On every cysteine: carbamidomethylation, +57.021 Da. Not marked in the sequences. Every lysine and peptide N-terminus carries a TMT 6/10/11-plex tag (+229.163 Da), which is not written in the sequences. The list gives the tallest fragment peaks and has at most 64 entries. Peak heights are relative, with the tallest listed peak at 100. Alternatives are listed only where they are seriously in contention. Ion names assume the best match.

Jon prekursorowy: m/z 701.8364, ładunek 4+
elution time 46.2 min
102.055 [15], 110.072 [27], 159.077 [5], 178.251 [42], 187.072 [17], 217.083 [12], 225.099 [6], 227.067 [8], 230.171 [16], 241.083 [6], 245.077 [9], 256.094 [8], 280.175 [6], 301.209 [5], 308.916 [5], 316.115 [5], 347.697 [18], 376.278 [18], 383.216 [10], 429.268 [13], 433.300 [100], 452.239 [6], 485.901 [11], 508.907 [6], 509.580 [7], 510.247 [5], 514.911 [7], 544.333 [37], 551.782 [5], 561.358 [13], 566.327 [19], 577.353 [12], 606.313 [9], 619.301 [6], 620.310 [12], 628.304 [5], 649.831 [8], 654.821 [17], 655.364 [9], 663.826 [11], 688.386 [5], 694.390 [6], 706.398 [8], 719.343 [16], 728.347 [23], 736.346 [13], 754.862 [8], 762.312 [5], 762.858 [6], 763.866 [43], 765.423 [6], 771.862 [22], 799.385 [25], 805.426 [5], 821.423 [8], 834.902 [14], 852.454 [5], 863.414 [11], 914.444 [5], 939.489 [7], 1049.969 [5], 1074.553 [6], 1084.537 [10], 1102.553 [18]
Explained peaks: none made
Match: no peptide assigned

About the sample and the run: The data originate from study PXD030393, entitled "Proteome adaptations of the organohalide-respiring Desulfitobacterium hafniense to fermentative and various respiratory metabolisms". Source species: Desulfitobacterium hafniense DCB-2. Sample conditions: strain: DCB-2; material: cells; extract: OFF-Gel peptide fraction; fraction: 03. enzyme=trypsin. MS instrument: Orbitrap Fusion Lumos | fragmentation: HCD.